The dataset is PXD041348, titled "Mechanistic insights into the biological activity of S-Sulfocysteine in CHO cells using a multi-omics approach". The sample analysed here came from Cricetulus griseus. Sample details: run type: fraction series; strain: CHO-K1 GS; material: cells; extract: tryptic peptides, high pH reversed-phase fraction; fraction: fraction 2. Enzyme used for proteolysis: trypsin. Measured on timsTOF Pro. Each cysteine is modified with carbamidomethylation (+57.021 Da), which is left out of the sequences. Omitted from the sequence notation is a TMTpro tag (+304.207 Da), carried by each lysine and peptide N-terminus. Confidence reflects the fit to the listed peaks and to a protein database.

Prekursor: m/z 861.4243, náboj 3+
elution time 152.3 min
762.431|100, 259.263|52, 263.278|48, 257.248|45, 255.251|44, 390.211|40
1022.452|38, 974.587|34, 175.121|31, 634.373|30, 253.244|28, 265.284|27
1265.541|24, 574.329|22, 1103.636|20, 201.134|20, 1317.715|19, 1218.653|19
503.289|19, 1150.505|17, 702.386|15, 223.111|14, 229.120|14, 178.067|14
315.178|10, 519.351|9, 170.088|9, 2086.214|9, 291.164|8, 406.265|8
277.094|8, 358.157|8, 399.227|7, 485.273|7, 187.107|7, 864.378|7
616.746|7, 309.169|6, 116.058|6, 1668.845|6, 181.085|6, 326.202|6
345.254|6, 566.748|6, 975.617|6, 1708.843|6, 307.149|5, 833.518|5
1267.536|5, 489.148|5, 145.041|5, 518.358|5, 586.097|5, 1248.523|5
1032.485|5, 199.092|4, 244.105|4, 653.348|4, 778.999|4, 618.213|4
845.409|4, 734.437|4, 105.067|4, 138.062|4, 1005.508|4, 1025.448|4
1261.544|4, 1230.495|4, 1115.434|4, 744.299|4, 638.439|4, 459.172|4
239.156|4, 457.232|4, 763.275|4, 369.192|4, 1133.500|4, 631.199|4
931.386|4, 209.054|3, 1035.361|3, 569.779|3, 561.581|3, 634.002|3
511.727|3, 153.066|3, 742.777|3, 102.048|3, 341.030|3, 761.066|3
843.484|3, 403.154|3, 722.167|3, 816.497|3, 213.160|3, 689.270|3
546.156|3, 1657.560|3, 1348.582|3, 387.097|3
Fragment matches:
- 175.12: y1 +R
- 390.21: y3 +SQ
- 503.29: y4 +L
- 574.33: y5 +A
- 702.39: y6 +Q
- 1022.45: y8 +CC
- 511.73: y8 2+
- 1150.51: y9 +Q
- 1265.54: y10 +D
- 406.27: b1 +T
- 519.35: b2 +L
- 634.37: b3 +D
- 762.43: b4 +Q
- 974.59: b6 +VL
- 1103.64: b7 +E
- 1218.65: b8 +D
- 1317.72: b9 +V
- 845.41: y7-NH3
- 1133.50: y9-NH3
- 566.75: y9-H2O 2+
- 1248.52: y10-NH3
- 843.48: b5-H2O
- 734.44: a4
- 213.16: int(VL)
- 229.12: int(LD)
- 457.23: int(VLED)
- 459.17: int(EDVD)
Top candidate: TLDQVLEDVDQCCQALSQR
Reliability: very strong
Formula: C99[13C]7H177N29[15N]2O39S2
Calculated monoisotopic mass: 2581.2437 Da
Share of listed intensity explained: 45%
Backbone bonds with an ion: 15 of 18
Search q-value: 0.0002
Precursor neutral mass: 2581.251 Da